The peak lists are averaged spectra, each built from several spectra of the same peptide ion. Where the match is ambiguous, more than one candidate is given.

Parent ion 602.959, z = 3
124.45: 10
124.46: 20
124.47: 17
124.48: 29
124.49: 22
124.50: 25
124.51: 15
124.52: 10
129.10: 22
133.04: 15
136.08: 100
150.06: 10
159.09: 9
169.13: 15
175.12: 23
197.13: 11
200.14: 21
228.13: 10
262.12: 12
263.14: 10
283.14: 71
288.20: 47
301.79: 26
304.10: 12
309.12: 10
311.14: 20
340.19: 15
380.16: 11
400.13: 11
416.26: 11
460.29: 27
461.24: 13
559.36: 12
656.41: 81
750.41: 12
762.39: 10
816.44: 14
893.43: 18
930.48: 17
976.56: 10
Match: EAGC(cam)AQLFNC(cam)PVTAIR (0.90)
Cleavages seen: 7 of 15
Source protein: N-methyl-L-tryptophan oxidase (solA, P40874)
Residues: 161-176
Organism: Escherichia coli
Order taken from the database: E1-F8, T13-A14
Assigned peaks:
133.04 imm. C(cam)
175.12 y(1)
288.20 y(2)
400.13 b(4)-18
460.29 y(4)
559.36 y(5)
656.41 y(6)
816.44 y(7)
930.48 y(8)

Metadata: Sample organism: Escherichia coli. MS/MS fragmentation: HCD.